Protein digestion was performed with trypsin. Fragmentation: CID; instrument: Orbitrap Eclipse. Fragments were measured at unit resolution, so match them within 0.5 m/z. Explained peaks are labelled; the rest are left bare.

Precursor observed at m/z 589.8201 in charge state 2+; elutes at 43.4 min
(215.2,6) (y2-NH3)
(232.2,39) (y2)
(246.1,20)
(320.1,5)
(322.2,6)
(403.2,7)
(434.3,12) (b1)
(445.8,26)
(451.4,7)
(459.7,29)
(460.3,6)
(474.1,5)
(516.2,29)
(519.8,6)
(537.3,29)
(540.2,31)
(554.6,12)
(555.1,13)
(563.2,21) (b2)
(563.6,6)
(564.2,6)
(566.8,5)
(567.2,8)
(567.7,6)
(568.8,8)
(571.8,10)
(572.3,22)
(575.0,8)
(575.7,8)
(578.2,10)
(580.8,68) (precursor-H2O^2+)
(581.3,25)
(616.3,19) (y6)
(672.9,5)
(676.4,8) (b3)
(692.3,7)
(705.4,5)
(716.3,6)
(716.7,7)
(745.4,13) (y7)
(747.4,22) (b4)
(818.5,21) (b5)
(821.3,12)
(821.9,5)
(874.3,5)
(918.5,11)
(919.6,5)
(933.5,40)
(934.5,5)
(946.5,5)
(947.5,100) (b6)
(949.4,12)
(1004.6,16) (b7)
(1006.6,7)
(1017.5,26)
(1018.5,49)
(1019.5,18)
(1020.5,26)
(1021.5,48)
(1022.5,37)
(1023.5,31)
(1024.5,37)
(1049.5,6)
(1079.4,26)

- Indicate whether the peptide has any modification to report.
  Yes. The peptide carries the following: a TMTpro tag on the N-terminus.

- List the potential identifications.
  [+304.2071]-EELAAEGR (secure, 99%)